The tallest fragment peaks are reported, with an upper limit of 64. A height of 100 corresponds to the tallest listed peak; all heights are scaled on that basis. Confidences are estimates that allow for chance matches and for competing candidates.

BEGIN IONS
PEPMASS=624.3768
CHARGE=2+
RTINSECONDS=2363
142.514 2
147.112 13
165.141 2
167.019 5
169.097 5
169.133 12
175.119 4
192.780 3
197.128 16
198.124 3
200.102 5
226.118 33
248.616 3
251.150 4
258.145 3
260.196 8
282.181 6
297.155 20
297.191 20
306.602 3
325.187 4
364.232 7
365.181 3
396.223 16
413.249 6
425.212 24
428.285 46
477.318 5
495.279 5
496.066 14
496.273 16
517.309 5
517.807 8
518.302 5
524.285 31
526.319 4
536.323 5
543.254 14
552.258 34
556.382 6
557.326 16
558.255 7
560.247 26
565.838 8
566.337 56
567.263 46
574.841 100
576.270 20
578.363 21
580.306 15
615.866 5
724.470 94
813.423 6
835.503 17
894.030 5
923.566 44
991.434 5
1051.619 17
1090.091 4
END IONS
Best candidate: VPQAQPAKPALK
Probability: 99%
Mods: none
Elemental formula: C57H98N16O15
Error: -0.6 ppm
Intensity explained: 67%
Backbone bonds with an ion: 9 of 11
From protein: Double-stranded RNA-binding protein Staufen homolog 1 (Stau1, Q66HP4)
Position in protein: 333-344
Taxon: Rattus norvegicus
Precursor neutral mass: 1246.739 Da
Order not fixed by the main ion series: P6-A7, P9-A10
Marked peaks:
147.112  y_1
260.196  y_2
428.285  y_4
556.382  y_5
724.470  y_7
923.566  y_9
1051.619  y_10
526.319  y_10^2
574.841  y_11^2
197.128  b_2
325.187  b_3
396.223  b_4
524.285  b_5
835.503  y_8-17
517.807  y_10-17^2
566.337  y_11-17^2
169.133  a_2
297.191  a_3
615.866  precursor-17^2
169.097  internal-PA
198.124  internal-PQ-28
200.102  internal-QA
226.118  internal-PQ
282.181  internal-PAL
297.155  internal-PQA
425.212  internal-PQAQ
578.363  internal-PAKPAL

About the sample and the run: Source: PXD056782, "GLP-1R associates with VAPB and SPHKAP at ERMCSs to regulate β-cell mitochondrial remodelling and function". The biological material was derived from Rattus norvegicus. The protease used was trypsin. Instrument: Q Exactive, HCD.